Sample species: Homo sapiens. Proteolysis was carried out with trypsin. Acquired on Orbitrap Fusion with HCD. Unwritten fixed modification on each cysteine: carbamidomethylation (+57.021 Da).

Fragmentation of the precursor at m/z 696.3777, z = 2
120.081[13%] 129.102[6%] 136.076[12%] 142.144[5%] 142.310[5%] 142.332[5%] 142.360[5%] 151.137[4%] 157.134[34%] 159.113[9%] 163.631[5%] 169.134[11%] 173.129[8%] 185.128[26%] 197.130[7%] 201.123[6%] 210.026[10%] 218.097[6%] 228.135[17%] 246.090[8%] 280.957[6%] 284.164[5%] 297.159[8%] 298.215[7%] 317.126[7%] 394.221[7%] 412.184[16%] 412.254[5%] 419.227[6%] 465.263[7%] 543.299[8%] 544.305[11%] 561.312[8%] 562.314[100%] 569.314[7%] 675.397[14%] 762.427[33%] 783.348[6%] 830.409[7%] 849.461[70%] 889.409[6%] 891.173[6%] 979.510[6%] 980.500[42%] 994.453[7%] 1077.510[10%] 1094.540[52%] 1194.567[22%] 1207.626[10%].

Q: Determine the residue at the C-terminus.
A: Lysine, written K.

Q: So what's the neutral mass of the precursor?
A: The neutral mass is 1390.741 Da, from (m/z − 1.00728) × 2.

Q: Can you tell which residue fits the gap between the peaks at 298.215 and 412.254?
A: A difference of 114.039 is observed; it matches asparagine (N), residue mass 114.043.

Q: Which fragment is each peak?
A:
ion	m/z
y1	151.14
a2	157.13
internal-SL-CO	173.13
b2	185.13
internal-SL	201.12
internal-NM-CO	218.10
internal-IN	228.14
internal-NM	246.09
b3	298.22
y3	394.22
internal-PAQD	412.18
b4	412.25
y4	465.26
b5	543.30
y5-H2O	544.31
y5	562.31
y6	675.40
y7	762.43
y8	849.46
y9	980.50
y10-NH3	1077.51
y10	1094.54
y11	1207.63

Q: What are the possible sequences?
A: ALINMSSLPAQDK[Label:2H(4)] - 0.99

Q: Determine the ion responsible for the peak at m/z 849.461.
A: m/z 849.461 is y8: the last 8 residues (SSLPAQDK), charge 1+.